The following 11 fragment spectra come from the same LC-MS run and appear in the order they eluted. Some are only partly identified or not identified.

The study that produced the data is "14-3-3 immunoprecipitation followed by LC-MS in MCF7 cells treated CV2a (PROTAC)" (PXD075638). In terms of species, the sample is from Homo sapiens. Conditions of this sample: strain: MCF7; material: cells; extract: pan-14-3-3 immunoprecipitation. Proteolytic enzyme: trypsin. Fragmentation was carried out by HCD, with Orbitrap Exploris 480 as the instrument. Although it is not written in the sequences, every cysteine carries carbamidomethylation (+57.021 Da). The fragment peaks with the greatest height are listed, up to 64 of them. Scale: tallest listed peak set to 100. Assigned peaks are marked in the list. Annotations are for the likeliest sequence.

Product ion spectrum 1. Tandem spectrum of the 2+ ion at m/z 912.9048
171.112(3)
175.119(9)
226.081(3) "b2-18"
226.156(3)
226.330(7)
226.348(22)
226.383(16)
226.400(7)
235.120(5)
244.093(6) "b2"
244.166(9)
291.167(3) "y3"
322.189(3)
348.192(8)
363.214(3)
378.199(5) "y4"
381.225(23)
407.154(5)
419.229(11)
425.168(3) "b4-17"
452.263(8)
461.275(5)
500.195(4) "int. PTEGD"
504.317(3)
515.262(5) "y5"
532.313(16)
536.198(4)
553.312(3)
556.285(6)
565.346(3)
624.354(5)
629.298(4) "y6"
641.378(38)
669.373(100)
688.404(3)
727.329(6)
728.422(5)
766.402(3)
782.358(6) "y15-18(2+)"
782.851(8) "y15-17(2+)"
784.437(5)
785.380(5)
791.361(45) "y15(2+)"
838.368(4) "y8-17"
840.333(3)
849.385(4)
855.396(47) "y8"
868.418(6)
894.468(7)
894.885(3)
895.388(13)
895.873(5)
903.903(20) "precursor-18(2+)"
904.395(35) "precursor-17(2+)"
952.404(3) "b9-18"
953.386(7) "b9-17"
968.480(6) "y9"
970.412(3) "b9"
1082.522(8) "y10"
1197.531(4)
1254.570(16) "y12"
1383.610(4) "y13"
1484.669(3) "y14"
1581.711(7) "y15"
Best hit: QDPTEGDNLPENHSGSK
ID confidence: 99%
Alternatives: none
PTMs: none; Bond coverage: 11 of 16; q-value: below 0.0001; From protein: Alsin (ALS2, Q96Q42); Residues: 641-657; Taxon: Homo sapiens; Order not fixed by the main ion series: Q1-D2, G6-D7, P10-E11, G15-K17

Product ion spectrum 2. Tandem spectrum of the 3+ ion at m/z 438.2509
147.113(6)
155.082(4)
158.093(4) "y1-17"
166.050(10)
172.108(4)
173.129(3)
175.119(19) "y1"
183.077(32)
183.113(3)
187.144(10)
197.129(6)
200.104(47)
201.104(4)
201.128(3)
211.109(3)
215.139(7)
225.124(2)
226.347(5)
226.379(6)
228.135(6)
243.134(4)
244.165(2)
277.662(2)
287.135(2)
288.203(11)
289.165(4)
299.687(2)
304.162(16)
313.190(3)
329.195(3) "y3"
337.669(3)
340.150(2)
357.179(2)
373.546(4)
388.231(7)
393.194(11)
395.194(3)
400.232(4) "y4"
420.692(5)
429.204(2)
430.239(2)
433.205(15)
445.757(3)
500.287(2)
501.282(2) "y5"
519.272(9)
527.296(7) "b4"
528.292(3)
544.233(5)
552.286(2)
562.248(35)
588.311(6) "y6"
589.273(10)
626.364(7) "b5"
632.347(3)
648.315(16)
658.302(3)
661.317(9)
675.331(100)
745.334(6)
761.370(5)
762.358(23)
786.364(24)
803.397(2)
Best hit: LRQEVVSTAGPR
ID confidence: 90%
Alternatives: none
PTMs: none; Bond coverage: 7 of 11; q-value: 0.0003; From protein: Inactive rhomboid protein 1 (RHBDF1, Q96CC6); Residues: 340-351; Taxon: Homo sapiens; Order not fixed by the main ion series: L1-E4, G10-P11

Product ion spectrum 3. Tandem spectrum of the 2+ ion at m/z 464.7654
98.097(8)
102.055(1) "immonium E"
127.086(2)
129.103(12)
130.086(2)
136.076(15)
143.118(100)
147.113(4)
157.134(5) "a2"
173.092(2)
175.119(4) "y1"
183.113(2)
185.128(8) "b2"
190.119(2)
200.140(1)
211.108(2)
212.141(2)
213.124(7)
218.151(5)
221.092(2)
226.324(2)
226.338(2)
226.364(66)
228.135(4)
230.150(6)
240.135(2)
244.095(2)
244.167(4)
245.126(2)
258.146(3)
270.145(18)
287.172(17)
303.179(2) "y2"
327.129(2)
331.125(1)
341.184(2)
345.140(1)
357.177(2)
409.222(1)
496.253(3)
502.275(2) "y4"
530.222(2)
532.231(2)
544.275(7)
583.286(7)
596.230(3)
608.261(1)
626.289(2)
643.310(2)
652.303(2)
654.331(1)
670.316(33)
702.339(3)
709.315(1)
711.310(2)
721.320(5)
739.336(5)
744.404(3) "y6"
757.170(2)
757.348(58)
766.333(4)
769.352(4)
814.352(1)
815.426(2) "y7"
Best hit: LAELAQQR
ID confidence: 75%
Alternatives: KTESHKAK (prob. 10%); another sequence or form (prob. 15%)
The evidence is split between these peptides.

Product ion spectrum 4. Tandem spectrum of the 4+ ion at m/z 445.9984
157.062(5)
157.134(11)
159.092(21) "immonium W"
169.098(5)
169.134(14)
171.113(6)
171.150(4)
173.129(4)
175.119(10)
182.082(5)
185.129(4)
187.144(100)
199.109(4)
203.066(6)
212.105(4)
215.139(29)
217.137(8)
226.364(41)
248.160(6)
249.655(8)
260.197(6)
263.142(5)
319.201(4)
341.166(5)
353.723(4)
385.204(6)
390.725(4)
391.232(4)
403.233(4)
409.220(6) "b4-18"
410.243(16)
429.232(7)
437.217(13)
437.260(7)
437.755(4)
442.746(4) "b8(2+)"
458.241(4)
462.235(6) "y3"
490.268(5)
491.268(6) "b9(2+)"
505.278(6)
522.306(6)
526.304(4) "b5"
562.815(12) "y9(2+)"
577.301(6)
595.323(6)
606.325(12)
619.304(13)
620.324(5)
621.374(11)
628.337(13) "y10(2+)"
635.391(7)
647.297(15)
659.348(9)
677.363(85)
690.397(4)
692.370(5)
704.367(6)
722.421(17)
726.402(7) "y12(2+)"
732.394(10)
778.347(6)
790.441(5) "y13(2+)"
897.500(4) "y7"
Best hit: SNKPVMARPPLQWEK
ID confidence: 90%
Alternatives: none
PTMs: none; Bond coverage: 7 of 14; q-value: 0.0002; From protein: Pleckstrin homology domain-containing family G member 3 (PLEKHG3, A1L390); Residues: 939-953; Taxon: Homo sapiens; Order not fixed by the main ion series: S1-N2, P4-V5, A7-R8, P10-Q12, W13-K15

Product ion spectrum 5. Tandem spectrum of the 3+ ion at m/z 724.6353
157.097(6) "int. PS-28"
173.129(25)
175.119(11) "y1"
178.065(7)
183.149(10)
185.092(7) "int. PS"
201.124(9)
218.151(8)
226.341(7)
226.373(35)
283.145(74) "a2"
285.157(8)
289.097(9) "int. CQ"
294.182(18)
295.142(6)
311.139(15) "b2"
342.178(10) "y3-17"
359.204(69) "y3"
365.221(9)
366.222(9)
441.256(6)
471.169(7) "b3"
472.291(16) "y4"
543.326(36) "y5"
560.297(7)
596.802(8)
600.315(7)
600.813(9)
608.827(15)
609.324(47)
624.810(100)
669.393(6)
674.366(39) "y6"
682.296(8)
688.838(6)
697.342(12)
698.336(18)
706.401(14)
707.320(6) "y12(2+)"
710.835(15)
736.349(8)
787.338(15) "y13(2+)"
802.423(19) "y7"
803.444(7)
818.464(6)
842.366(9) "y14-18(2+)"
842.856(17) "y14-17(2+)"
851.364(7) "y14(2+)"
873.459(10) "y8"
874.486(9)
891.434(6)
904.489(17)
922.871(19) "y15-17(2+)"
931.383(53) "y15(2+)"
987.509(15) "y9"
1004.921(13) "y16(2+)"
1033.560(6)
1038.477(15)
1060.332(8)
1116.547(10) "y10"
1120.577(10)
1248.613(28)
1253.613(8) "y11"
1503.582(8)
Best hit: YFCQCCHENAQMAIPSR
ID confidence: 99%
Alternatives: none
PTMs: only the fixed ones; Bond coverage: 15 of 16; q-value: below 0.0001; From protein: Run domain Beclin-1-interacting and cysteine-rich domain-containing protein (RUBCN, Q92622); Residues: 745-761; Taxon: Homo sapiens; Order not fixed by the main ion series: P15-S16

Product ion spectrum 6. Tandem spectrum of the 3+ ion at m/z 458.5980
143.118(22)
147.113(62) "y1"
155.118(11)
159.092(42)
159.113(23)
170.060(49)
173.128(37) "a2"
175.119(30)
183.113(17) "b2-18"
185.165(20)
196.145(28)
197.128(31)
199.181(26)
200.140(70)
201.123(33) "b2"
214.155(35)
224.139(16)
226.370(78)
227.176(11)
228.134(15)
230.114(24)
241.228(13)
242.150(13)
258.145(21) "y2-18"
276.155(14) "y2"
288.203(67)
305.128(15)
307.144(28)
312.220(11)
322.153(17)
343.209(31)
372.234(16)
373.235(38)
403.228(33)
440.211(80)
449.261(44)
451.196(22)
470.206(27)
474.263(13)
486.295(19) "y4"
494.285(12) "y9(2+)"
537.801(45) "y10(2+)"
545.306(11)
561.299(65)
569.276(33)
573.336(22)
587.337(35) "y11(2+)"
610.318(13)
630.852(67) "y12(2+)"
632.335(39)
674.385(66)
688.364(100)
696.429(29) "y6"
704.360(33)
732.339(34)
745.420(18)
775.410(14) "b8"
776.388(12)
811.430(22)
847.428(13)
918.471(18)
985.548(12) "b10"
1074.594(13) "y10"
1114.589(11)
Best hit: LSVSGPHPLPIEK
ID confidence: 99%
Alternatives: none
PTMs: none; Bond coverage: 10 of 12; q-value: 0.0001; From protein: DENN domain-containing protein 4C (DENND4C, Q5VZ89); Residues: 335-347; Taxon: Homo sapiens; Order not fixed by the main ion series: G5-H7

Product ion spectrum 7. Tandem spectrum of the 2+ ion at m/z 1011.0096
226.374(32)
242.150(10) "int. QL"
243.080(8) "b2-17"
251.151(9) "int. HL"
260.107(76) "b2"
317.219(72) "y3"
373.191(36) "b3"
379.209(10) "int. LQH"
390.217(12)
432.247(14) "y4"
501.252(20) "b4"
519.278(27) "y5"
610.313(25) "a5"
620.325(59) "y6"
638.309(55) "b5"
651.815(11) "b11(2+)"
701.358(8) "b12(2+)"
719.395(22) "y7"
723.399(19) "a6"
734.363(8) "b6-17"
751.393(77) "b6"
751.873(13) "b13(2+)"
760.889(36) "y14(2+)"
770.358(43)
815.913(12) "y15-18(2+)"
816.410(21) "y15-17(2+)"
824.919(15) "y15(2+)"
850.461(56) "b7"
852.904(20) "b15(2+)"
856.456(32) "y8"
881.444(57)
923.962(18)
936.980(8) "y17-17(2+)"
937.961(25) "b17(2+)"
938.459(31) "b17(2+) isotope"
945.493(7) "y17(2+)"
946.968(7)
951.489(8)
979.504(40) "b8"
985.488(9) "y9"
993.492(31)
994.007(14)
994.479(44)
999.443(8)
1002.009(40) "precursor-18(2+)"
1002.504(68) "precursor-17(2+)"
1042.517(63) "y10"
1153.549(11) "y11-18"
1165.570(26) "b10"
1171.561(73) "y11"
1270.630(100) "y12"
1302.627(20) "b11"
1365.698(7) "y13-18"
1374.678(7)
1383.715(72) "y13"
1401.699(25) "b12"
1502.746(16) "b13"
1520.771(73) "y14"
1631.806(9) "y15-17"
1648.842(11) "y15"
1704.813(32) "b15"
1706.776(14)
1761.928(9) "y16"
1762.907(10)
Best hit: MQLQHLVEGEHVTSDGLK
ID confidence: 99%
Alternatives: none
PTMs: none; Bond coverage: 16 of 17; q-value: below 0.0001; From protein: Unconventional myosin-Vc (MYO5C, Q9NQX4); Residues: 1041-1058; Taxon: Homo sapiens; Order not fixed by the main ion series: G16-L17

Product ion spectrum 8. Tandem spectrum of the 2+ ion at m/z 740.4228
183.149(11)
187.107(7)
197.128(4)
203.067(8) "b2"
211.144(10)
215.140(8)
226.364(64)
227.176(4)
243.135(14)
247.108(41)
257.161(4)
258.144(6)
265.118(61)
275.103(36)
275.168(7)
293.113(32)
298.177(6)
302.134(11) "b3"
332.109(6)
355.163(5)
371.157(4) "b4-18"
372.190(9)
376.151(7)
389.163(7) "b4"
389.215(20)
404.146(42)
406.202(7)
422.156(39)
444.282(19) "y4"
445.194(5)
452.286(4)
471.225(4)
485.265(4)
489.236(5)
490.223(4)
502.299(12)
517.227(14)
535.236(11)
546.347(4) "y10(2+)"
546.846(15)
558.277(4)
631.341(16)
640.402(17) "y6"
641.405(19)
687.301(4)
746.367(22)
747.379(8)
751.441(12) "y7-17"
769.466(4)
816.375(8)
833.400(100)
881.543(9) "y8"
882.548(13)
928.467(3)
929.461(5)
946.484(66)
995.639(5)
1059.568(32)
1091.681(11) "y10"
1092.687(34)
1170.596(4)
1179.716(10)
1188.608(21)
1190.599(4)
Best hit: SDVSPIIQPVPSIK
ID confidence: 90%
Alternatives: none
PTMs: none; Bond coverage: 6 of 13; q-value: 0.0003; From protein: Ubiquitin carboxyl-terminal hydrolase 8 (USP8, P40818); Residues: 389-402; Taxon: Homo sapiens; Order not fixed by the main ion series: S1-D2, P5-I6, I7-Q8, P9-V10, P11-K14
Likely interfering peptide: EYELLSDELNQK, 2+, precursor 740.86. Ions: y2 275.168, b2 293.113, y3 389.215, b3 422.156, y4 502.299, b4 535.236, y5 631.341, y6 746.367, y7 833.400, y8 946.484, y9 1059.568, y10 1188.608

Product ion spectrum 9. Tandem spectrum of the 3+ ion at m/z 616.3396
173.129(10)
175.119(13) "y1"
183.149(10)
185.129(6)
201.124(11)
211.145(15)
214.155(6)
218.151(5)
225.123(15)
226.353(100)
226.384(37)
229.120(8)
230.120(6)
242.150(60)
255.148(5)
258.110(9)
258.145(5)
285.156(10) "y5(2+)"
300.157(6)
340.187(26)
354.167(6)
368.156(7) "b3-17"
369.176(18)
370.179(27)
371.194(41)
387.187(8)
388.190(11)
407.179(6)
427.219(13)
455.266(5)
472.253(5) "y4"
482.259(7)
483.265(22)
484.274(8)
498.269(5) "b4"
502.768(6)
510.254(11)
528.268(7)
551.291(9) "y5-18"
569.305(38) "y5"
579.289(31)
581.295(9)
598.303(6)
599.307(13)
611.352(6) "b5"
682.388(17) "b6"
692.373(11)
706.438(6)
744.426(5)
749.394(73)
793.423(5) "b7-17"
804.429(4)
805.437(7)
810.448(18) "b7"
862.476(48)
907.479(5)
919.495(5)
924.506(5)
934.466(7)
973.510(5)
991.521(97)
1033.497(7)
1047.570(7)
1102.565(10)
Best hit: QQQLLAQNLQLPPEAR
ID confidence: 90%
Alternatives: none
PTMs: none; Bond coverage: 7 of 15; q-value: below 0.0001; From protein: Unconventional myosin-Va (MYO5A, Q9Y4I1); Residues: 1381-1396; Taxon: Homo sapiens; Order not fixed by the main ion series: Q1-L4, N8-L11, P13-A15
Likely interfering peptide: LQEIGLGAFER, 2+, precursor 616.84. Ions: b2 242.150, b3 371.194, b4 484.274, y5 579.289, y6 692.373, y7 749.394, y8 862.476, y9 991.521

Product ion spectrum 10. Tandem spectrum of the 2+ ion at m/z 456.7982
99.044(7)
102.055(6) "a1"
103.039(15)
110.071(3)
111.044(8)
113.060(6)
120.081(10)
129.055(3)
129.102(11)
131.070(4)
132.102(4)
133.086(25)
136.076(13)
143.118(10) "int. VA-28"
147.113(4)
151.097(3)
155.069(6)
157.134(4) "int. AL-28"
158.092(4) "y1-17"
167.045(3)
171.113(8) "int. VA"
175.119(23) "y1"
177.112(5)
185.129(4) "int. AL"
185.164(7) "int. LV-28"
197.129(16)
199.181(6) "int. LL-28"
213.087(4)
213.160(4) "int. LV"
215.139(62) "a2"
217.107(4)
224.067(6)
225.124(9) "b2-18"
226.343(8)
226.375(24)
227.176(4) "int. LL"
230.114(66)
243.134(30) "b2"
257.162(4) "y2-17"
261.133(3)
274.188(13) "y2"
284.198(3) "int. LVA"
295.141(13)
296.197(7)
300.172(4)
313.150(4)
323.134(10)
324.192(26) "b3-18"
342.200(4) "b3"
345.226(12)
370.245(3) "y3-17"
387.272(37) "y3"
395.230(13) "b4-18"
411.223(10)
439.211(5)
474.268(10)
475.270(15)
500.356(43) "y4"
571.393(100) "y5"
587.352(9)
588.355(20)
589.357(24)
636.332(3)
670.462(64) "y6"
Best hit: ELVALLVR
ID confidence: 99%
Alternatives: none
PTMs: none; Bond coverage: 6 of 7; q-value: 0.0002; From protein: Cytochrome P450 1B1 (CYP1B1, Q16678); Residues: 176-183; Taxon: Homo sapiens; Order not fixed by the main ion series: E1-L2

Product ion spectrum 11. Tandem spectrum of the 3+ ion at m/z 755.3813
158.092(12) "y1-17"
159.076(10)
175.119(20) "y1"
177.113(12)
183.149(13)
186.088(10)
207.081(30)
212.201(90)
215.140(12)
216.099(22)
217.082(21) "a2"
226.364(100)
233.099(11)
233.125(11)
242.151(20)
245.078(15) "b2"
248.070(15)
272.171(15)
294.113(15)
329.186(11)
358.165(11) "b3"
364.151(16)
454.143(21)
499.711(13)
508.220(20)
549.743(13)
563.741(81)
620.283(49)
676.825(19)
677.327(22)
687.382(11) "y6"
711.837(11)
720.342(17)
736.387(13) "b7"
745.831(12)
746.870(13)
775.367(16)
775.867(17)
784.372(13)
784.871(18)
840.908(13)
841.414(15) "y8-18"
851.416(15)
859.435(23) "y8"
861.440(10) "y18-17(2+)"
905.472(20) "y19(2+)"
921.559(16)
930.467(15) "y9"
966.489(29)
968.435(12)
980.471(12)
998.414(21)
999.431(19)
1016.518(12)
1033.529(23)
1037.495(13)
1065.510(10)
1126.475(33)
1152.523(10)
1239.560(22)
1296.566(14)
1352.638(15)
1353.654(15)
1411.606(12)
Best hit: EDLPAPLGAPNTGTAGDAEQALR
ID confidence: 90%
Alternatives: none
PTMs: none; Bond coverage: 8 of 22; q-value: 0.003; From protein: Kinesin light chain 3 (KLC3, Q6P597); Residues: 405-427; Taxon: Homo sapiens; Order not fixed by the main ion series: E1-D2, A5-L7, G8-T14, G16-D17, A18-L22